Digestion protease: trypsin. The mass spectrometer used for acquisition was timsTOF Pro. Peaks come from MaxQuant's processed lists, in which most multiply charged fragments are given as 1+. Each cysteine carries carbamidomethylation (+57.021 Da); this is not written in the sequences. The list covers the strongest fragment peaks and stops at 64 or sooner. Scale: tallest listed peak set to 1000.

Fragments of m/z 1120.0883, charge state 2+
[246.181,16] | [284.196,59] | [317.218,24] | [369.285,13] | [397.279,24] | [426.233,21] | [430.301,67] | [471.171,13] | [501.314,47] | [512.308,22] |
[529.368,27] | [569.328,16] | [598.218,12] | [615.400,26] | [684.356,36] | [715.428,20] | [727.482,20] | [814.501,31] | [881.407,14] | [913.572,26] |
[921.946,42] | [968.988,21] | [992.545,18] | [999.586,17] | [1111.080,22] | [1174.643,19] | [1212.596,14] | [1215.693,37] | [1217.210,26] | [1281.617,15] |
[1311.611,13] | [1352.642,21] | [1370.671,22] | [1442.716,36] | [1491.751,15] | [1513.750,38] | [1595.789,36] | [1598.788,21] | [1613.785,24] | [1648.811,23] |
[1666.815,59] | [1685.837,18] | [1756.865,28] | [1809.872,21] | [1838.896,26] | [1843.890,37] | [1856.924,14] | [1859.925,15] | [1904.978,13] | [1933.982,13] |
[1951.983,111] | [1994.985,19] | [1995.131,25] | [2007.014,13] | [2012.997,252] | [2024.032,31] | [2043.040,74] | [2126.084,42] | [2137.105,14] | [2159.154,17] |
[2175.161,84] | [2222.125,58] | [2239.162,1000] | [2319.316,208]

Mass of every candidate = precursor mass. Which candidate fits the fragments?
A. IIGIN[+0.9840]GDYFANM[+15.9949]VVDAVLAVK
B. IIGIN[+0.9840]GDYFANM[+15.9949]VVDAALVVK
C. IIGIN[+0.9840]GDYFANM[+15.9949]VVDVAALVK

Option A, IIGIN[+0.9840]GDYFANM[+15.9949]VVDAVLAVK. Tally of matched b and y ions: 17 for A, 14 for B and 15 for C.

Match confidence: 99%
Fragment assignments: 246.181 is y(2)+; 284.196 is b(3)+; 317.218 is y(3)+; 369.285 is a(4)+; 397.279 is b(4)+; 430.301 is y(4)+; 512.308 is b(5)+; 529.368 is y(5)+; 569.328 is b(6)+; 684.356 is b(7)+; 715.428 is y(7)+; 814.501 is y(8)+; 913.572 is y(9)+; 921.946 is y(17)++; 1111.080 is prec-H2O++; 1174.643 is y(11)+; 1809.872 is b(17)+; 1994.985 is y(19)-H2O+; 2012.997 is y(19)+; 2126.084 is y(20)+; 2239.162 is prec+